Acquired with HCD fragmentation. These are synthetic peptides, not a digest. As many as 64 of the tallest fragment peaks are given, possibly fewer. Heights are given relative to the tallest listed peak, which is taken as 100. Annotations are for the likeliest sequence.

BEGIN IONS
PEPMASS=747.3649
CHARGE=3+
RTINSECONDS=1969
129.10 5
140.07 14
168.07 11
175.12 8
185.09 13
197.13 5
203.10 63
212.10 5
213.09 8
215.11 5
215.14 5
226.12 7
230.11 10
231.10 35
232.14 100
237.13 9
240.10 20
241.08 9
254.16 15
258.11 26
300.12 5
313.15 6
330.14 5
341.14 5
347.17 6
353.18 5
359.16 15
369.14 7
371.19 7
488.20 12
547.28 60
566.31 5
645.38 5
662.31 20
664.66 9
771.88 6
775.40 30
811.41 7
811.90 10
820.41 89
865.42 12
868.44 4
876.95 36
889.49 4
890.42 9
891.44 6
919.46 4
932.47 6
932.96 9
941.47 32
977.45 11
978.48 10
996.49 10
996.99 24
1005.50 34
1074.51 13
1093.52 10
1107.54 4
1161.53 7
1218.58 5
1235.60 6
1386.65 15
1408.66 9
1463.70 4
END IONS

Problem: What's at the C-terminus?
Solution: Arginine (R)

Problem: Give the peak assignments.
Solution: 175.12 y1; 232.14 y2; 347.17 y3; 547.28 y5; 662.31 y6; 775.40 y7; 890.42 y8; 977.45 y9; 1074.51 y10; 1161.53 y11; 1386.65 y13; 771.88 y14^2+; 820.41 y15^2+; 876.95 y16^2+; 941.47 y17^2+; 1005.50 y18^2+; 231.10 b2; 359.16 b3; 488.20 b4; 215.11 y2-NH3; 330.14 y3-NH3; 811.41 y15-H2O^2+; 811.90 y15-NH3^2+; 868.44 y16-NH3^2+; 932.47 y17-H2O^2+; 932.96 y17-NH3^2+; 996.49 y18-H2O^2+; 996.99 y18-NH3^2+; 213.09 b2-H2O; 341.14 b3-H2O; 203.10 a2; 185.09 internal SP; 226.12 internal PQ; 230.11 internal EQ-CO; 240.10 internal EQ-H2O; 254.16 internal PR; 258.11 internal EQ; 300.12 internal PSD; 313.15 internal PQS; 353.18 internal QEL-H2O; 371.19 internal QEL

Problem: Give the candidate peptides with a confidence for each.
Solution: TEQELPRPQSPSDLDSLDGR
ID confidence: high